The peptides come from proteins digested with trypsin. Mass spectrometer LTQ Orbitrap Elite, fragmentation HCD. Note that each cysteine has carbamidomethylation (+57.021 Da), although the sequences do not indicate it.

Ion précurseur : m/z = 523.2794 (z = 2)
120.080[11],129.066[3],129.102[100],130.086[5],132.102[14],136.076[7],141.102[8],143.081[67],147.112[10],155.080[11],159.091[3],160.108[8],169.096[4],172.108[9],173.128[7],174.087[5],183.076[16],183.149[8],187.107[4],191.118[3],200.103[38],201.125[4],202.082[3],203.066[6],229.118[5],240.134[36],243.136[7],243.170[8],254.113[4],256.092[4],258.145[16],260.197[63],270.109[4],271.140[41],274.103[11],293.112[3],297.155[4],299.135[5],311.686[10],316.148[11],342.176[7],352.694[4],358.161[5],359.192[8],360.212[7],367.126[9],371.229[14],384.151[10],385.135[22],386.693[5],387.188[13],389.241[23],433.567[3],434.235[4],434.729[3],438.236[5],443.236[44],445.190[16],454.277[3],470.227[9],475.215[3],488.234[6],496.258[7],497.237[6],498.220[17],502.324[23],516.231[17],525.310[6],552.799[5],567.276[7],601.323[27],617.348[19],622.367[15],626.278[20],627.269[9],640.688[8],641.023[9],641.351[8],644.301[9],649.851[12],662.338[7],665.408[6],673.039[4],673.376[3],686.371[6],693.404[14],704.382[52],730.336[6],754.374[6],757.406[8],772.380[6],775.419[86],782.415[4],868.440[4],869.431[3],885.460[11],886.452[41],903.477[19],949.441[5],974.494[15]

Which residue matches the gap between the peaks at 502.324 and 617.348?
The spacing of 115.024 matches aspartate (D), whose residue mass is 115.027.

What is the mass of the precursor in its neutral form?
Computed: 1044.544 Da. Method: (m/z − 1.00728) × 2.

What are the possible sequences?
* AAQASDLEKI - almost certain, 99%

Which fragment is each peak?
132.102 -> y1, 260.197 -> y2, 389.241 -> y3, 502.324 -> y4, 617.348 -> y5, 704.382 -> y6, 352.694 -> y6 2+, 775.419 -> y7, 903.477 -> y8, 143.081 -> b2, 271.140 -> b3, 342.176 -> b4, 243.170 -> y2-NH3, 371.229 -> y3-H2O, 686.371 -> y6-H2O, 757.406 -> y7-H2O, 885.460 -> y8-H2O, 886.452 -> y8-NH3, 443.236 -> y8-H2O 2+, 254.113 -> b3-NH3, 172.108 -> int AQ-CO, 200.103 -> int AQ, 201.125 -> int DL-CO, 203.066 -> int SD, 229.118 -> int DL, 240.134 -> int EK-H2O, 256.092 -> int ASD-H2O, 258.145 -> int EK, 274.103 -> int ASD, 316.148 -> int SDL, 358.161 -> int DLE, 387.188 -> int ASDL, 445.190 -> int SDLE